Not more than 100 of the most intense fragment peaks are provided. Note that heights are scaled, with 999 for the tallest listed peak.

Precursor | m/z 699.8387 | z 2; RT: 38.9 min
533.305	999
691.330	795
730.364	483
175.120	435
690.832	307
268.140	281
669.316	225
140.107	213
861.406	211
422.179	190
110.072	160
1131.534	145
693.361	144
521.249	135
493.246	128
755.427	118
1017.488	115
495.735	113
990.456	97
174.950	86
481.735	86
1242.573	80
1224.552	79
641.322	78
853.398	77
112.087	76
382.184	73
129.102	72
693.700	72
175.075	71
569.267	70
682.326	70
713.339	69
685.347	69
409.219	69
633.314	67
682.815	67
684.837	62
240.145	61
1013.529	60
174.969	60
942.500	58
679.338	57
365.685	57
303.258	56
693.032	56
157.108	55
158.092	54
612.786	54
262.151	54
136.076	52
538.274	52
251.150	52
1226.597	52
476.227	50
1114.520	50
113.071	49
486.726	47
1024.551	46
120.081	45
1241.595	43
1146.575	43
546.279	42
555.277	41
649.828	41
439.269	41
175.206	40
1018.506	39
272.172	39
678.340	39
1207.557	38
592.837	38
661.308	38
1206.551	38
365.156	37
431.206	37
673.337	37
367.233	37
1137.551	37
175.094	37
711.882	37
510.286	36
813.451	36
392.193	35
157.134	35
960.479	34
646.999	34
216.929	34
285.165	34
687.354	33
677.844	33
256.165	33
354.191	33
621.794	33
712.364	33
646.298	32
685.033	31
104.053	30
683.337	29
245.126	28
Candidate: [-17.0265]-QRNGVMPSHFSR
How sure: 99%
Modified residues: cyclisation to pyroglutamate on the N-terminus; Elemental formula: C59H91N21O17S; Calculated mass: 1397.6623 Da; Error: +0.4 ppm; Intensity explained: 56%; Bond coverage: 10 of 11; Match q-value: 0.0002; Organism: Homo sapiens; Observed mass: 1397.663 Da; Order not shown by the fragments: Q1-R2
Labelled peaks: imm. M = 104.05, imm. H = 110.07, imm. R-NH3 = 112.09, imm. F = 120.08, y1-H2O = 157.11, y1-NH3 = 158.09, y1 = 175.12, a2 = 240.15, y2-NH3 = 245.13, y2 = 262.15, b2 = 268.14, a3 = 354.19, b3-NH3 = 365.16, y6^2 = 365.69, b3 = 382.18, y3-NH3 = 392.19, y3 = 409.22, b4-NH3 = 422.18, y7^2 = 431.21, b9-H2O^2 = 486.73, b9^2 = 495.74, b5-NH3 = 521.25, b5 = 538.27, y4 = 546.28, b10^2 = 569.27, b11^2 = 612.79, y5 = 633.31, a6 = 641.32, b6 = 669.32, p-H2O^2 = 690.83, p-NH3^2 = 691.33, y6-NH3 = 713.34, y6 = 730.36, b8 = 853.40, y7 = 861.41, y8 = 960.48, b9 = 990.46, y9 = 1017.49, y10-NH3 = 1114.52, y10 = 1131.53, b11-H2O = 1206.55, b11-H2O M+1 = 1207.56, b11 = 1224.55

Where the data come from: The material is from Homo sapiens. Conditions of this sample: strain: U2OS; material: cells (histone gel bands from total extract). The digestion used trypsin. The measurements used Q Exactive HF as the mass spectrometer and HCD for fragmentation.